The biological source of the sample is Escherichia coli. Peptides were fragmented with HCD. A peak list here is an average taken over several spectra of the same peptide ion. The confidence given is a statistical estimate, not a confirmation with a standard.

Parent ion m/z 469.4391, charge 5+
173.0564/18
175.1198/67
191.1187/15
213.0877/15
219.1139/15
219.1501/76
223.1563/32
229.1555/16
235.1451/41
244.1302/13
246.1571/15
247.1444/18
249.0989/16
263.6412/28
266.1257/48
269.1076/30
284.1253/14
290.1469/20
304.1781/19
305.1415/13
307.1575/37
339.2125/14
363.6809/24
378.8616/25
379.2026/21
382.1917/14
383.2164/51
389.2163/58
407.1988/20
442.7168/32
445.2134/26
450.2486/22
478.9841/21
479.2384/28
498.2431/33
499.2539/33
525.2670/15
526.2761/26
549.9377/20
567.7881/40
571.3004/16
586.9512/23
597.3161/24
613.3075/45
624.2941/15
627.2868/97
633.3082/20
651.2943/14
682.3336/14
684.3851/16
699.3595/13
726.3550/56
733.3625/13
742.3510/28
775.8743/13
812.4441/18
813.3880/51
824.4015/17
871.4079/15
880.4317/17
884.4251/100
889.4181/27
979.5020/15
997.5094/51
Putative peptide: VFALHQPDAVMHLAAESHVDR (0.99)
Elemental formula: C103H159N31O30S
Calculated mass: 2342.1590 Da
Matched intensity: 60%
Cleavages seen: 16 of 20
Peaks accounted for: 175.1198: y1 | 290.1469: y2 | 389.2163: y3 | 526.2761: y4 | 263.6412: y4(2+) | 613.3075: y5 | 307.1575: y5(2+) | 742.3510: y6 | 813.3880: y7 | 407.1988: y7(2+) | 884.4251: y8 | 442.7168: y8(2+) | 997.5094: y9 | 499.2539: y9(2+) | 567.7881: y10(2+) | 378.8616: y10(3+) | 633.3082: y11(2+) | 479.2384: y13(3+) | 775.8743: y14(2+) | 824.4015: y15(2+) | 549.9377: y15(3+) | 247.1444: b2 | 979.5020: b9 | 219.1501: a2 | 191.1187: internal FA-CO | 213.0877: internal PD | 219.1139: internal FA | 266.1257: internal HQ | 269.1076: internal MH | 284.1253: internal PDA | 382.1917: internal MHL | 450.2486: internal ALHQ | 651.2943: internal PDAVMH | 379.2026: y10(3+) isotope